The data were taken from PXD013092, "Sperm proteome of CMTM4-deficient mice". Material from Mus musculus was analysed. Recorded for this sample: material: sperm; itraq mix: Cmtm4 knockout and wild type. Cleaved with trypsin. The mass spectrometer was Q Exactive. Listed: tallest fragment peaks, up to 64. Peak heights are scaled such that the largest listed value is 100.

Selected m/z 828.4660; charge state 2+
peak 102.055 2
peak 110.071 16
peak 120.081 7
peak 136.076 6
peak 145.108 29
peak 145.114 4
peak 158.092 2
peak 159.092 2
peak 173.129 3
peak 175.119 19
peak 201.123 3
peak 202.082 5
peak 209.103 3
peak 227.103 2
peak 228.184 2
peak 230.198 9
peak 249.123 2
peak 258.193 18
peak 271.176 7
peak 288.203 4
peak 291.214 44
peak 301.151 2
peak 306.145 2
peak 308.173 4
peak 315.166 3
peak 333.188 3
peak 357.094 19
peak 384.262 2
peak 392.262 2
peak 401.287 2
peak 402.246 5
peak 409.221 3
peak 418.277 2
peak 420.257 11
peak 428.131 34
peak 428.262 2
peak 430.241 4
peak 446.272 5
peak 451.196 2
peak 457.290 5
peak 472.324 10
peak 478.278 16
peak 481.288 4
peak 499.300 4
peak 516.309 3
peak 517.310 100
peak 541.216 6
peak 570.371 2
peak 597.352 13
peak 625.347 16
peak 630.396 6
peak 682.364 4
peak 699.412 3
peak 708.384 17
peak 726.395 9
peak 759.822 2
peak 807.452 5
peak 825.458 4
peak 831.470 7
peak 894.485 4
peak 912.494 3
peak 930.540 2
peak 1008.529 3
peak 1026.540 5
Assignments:
mz,ion
291.214,y1
420.257,y2
517.310,y3
630.396,y4
831.470,y6
930.540,y7
258.193,b1
478.278,b3
625.347,b4
726.395,b5
825.458,b6
912.494,b7
1026.540,b8
402.246,y2-H2O
499.300,y3-H2O
708.384,b5-H2O
807.452,b6-H2O
894.485,b7-H2O
1008.529,b8-H2O
230.198,a1
597.352,a4
173.129,internal TV-CO
201.123,internal TV
202.082,internal SN
227.103,internal PE
249.123,internal FT
301.151,internal VSN
306.145,internal GFT
315.166,internal SNI
102.055,immonium E
120.081,immonium F
136.076,immonium Y
145.108,cleaved tag
Possible peptides:
1) (+144.10)-LYGFTVSNIPEK(+144.10) (confidence 99%)
Modified residues: an iTRAQ 4-plex tag on the N-terminus and an iTRAQ 4-plex tag on K12; Elemental formula: C72[13C]6H122N16[15N]2O21; Monoisotopic mass: 1654.9174 Da; Precursor error: +0.0 ppm; Intensity explained: 67%; Neutral mass: 1654.917 Da; Order not fixed by the main ion series: Y2-G3